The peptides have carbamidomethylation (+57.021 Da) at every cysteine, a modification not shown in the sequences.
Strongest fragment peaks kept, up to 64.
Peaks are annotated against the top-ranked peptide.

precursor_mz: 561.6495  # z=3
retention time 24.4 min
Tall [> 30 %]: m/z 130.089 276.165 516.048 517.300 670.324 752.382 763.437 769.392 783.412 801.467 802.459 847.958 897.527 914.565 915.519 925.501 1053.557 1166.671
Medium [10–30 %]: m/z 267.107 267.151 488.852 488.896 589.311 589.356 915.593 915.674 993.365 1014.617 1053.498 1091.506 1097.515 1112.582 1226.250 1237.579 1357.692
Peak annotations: y2+ = 276.165, y4+ = 517.300, y7+ = 801.467, b5+ = 670.324, b6+ = 769.392, b9+ = 1053.557, y8-NH3+ = 897.527, b6-NH3+ = 752.382
First choice: YQHQLVIGNLLQTR, probable, 90%
Modified residues: none
Calculated mass: 1681.9264 Da
Precursor error: +0.2 ppm
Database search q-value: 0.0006
Observed mass: 1681.927 Da

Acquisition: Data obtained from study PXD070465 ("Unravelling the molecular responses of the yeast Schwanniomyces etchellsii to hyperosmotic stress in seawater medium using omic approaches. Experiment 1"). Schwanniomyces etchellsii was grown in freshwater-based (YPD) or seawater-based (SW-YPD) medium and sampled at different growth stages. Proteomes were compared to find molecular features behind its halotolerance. Conditions of this sample: organism: Schwanniomyces etchellsii; strain: CECT 11406; material: yeast cells. The digest was prepared with trypsin. Acquisition was done on TripleTOF 6600+.